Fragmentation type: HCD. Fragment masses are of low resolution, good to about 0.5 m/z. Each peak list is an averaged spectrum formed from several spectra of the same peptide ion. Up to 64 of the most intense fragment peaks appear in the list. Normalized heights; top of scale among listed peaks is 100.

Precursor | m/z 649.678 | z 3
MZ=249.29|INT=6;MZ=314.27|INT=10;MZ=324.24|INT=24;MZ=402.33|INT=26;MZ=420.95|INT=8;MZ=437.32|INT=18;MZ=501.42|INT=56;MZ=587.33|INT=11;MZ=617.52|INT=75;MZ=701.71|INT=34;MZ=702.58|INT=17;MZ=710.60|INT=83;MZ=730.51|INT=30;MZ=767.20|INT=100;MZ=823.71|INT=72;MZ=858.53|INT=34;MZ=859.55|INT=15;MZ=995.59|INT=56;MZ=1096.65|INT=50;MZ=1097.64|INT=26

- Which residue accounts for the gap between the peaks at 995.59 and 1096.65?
  Difference 101.06, in line with threonine (T) (residue mass 101.05).

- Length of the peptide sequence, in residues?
  Residues: 17.

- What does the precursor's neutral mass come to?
  Neutral mass = 3 × (m/z − 1.00728) = 1946.012 Da.

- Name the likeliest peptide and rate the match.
  TSLILWHTHQNDVGAVR (99%)

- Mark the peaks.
  y13++ (767.20), y12++ (710.60), y11++ (617.52), y14++ (823.71), y5 (501.42), y9 (995.59), y10 (1096.65), y8 (858.53), y7 (730.51), y4 (402.33), y10 isotope (1097.64), y8 isotope (859.55), y15+++ (587.33), y8-H2O++ (420.95)

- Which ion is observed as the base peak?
  Ion y13++ is the peak at m/z 767.20: the last 13 residues (LWHTHQNDVGAVR), charge 2+.

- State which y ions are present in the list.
  y4, y5, y7, y8, y9, y10, y11, y12, y13, y14 and y15.